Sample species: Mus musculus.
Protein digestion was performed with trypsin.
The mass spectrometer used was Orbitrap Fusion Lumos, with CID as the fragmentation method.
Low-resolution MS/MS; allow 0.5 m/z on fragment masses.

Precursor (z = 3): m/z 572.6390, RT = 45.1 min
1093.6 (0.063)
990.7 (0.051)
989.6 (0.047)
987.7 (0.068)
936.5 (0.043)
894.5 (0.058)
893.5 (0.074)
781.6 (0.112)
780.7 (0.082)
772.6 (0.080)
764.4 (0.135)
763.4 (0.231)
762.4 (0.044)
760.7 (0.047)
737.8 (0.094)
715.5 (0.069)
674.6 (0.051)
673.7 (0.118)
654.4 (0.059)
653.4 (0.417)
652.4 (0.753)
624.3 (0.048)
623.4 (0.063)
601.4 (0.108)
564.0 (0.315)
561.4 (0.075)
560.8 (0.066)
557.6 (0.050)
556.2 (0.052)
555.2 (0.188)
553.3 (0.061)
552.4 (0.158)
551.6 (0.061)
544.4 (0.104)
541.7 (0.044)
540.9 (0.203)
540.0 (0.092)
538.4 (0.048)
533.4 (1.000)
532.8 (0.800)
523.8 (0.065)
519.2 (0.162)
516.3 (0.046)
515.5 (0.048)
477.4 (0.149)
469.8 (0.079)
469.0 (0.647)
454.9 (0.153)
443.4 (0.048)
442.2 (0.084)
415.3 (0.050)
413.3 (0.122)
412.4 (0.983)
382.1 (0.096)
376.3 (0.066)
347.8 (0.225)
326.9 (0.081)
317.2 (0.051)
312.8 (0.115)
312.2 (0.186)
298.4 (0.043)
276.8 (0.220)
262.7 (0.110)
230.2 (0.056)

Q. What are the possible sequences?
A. (+229.16)-GQHAAEIQPLAQSH
Probability correct: 0.99
Alternative assignments: none in contention

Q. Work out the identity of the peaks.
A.
276.8: b3^2
312.2: b4^2
326.9: y6^2
347.8: b5^2
412.4: b6^2
415.3: b2
442.2: y4
469.0: b7^2
477.4: y13^3
532.8: b8^2
552.4: b3
553.3: b3 M+1
555.2: y5
556.2: y5 M+1
623.4: b4
652.4: y6
653.4: y6 M+1
673.7: b11^2
715.5: y13^2
737.8: b12^2
762.4: y7-18
763.4: y7-17
764.4: y7-17 M+1
780.7: y7 or b13^2
893.5: y8
936.5: b7
1093.6: y10